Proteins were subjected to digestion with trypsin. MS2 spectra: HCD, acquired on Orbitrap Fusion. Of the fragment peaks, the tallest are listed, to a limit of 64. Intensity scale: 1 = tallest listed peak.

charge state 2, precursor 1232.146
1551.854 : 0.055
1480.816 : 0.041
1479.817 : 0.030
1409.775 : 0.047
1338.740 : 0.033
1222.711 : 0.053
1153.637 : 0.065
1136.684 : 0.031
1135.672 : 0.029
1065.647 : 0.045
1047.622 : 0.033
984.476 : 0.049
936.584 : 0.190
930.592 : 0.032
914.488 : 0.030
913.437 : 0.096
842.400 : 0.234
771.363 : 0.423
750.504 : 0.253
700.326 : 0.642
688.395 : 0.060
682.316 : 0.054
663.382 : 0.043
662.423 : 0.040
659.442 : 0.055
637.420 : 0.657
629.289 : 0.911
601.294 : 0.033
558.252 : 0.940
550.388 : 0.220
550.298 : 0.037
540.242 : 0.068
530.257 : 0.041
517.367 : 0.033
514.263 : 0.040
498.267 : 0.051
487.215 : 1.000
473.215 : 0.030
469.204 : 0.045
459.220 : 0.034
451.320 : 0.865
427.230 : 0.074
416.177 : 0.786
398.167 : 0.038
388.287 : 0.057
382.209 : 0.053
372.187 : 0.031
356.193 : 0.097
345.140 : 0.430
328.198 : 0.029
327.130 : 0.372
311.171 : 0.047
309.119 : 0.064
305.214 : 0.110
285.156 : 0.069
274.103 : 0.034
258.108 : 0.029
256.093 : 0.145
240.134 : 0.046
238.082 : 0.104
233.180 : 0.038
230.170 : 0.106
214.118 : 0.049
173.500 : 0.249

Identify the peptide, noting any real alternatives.
(+42.01)-GSSAAAAAAAAAAAADSAQWLSVK(+304.21), probability 0.99

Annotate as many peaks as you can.
| m/z | ion |
|---|---|
| 451.320 | y1+ |
| 550.388 | y2+ |
| 637.420 | y3+ |
| 750.504 | y4+ |
| 936.584 | y5+ |
| 1135.672 | y7+ |
| 1222.711 | y8+ |
| 1479.817 | y11+ |
| 274.103 | b3+ |
| 345.140 | b4+ |
| 416.177 | b5+ |
| 487.215 | b6+ |
| 558.252 | b7+ |
| 629.289 | b8+ |
| 700.326 | b9+ |
| 771.363 | b10+ |
| 842.400 | b11+ |
| 913.437 | b12+ |
| 984.476 | b13+ |
| 1047.622 | y6-NH3+ |
| 256.093 | b3-H2O+ |
| 327.130 | b4-H2O+ |
| 398.167 | b5-H2O+ |
| 469.204 | b6-H2O+ |
| 540.242 | b7-H2O+ |
| 682.316 | b9-H2O+ |
| 459.220 | a6+ |
| 530.257 | a7+ |
| 601.294 | a8+ |
| 214.118 | int. AAA |
| 258.108 | int. AAD |
| 285.156 | int. AAAA |
| 473.215 | int. SAQW |
| 305.214 | whole tag |
| 1136.684 | y7+ isotope |
| 1480.816 | y11+ isotope |

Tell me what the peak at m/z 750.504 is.
m/z 750.504: y4+, the last 4 residues (LSVK), charge 1+.

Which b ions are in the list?
b3, b4, b5, b6, b7, b8, b9, b10, b11, b12 and b13.

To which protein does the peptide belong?
HECT domain E3 ubiquitin protein ligase 4 (Hectd4, A0A8I5ZZM0), residues 85 to 108; it is shared, with other genes numbering 1.

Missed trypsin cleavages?
None.